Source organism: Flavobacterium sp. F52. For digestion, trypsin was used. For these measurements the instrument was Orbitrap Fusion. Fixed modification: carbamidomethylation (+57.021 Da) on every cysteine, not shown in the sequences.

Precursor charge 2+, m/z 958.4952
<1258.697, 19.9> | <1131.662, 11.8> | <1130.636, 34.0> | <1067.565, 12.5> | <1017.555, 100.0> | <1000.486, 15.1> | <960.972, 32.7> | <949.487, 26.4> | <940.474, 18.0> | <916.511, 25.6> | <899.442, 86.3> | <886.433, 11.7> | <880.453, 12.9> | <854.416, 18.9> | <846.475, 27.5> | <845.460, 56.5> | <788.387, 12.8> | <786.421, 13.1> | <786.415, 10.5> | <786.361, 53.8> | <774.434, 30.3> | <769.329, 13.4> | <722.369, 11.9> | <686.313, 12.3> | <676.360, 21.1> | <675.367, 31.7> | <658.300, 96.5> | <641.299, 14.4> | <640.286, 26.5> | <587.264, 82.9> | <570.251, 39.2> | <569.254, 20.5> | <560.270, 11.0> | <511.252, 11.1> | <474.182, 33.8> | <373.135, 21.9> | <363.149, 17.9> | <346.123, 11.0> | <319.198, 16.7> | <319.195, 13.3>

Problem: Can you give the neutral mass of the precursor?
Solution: 1914.976 Da, found by subtracting 1.00728 from the m/z and multiplying the difference by 2.

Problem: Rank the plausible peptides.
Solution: TDEQLAQITAAVNELTAK
How sure: almost certain, 99%

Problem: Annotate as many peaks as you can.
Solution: {"y3": 319.198, "y6": 675.367, "y7": 774.434, "y8": 845.460, "y9": 916.511, "y10": 1017.555, "y11": 1130.636, "y12": 1258.697, "b3": 346.123, "b4": 474.182, "b5": 587.264, "b6": 658.300, "b7": 786.361, "b8": 899.442, "b9": 1000.486, "b5-H2O": 569.254, "b6-H2O": 640.286, "b7-NH3": 769.329, "precursor-H2O++": 949.487, "int. DEQ": 373.135}

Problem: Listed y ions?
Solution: y3, y6, y7, y8, y9, y10, y11 and y12.

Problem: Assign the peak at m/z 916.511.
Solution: mz=916.511; ion=y9; description=the last 9 residues (AAVNELTAK), charge 1+

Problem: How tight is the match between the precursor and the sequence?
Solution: The calculated m/z is 958.5022, so the error is -7.3 ppm.